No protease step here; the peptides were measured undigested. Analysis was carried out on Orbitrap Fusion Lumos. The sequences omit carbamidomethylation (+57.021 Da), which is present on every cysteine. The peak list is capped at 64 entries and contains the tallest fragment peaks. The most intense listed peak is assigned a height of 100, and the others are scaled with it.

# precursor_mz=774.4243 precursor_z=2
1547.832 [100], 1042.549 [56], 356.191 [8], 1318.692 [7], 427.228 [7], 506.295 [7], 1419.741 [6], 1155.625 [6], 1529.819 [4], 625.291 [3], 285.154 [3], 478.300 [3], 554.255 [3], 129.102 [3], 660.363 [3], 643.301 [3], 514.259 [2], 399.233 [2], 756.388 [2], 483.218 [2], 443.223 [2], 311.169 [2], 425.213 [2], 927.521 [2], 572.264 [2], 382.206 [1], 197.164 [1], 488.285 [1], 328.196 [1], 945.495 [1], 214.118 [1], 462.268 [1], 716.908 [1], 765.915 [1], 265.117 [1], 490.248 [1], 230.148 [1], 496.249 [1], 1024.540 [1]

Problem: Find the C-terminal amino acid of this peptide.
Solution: The residue is aspartate (D).

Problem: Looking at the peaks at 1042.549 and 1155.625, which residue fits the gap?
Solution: Delta = 113.076; match: leucine or isoleucine (L/I) (residue mass 113.084).

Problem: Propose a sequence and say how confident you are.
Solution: KTYLPAVDEKLRD (prob. 99%)

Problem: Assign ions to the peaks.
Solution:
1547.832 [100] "parent", 1042.549 [56] "y9", 356.191 [8] "?", 1318.692 [7] "y11", 427.228 [7] "?", 506.295 [7] "b4", 1419.741 [6] "y12", 1155.625 [6] "y10", 1529.819 [4] "?", 625.291 [3] "?", 285.154 [3] "?", 478.300 [3] "a4", 554.255 [3] "?", 129.102 [3] "?", 660.363 [3] "y5", 643.301 [3] "?", 514.259 [2] "?", 399.233 [2] "?", 756.388 [2] "?", 483.218 [2] "?", 443.223 [2] "?", 311.169 [2] "?", 425.213 [2] "?", 927.521 [2] "?", 572.264 [2] "?", 382.206 [1] "?", 197.164 [1] "?", 488.285 [1] "b4-H2O", 328.196 [1] "?", 945.495 [1] "y8", 214.118 [1] "?", 462.268 [1] "?", 716.908 [1] "?", 765.915 [1] "parent-NH3++", 265.117 [1] "?", 490.248 [1] "?", 230.148 [1] "b2", 496.249 [1] "?", 1024.540 [1] "y9-H2O"

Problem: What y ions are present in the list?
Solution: y5, y8, y9, y10, y11 and y12.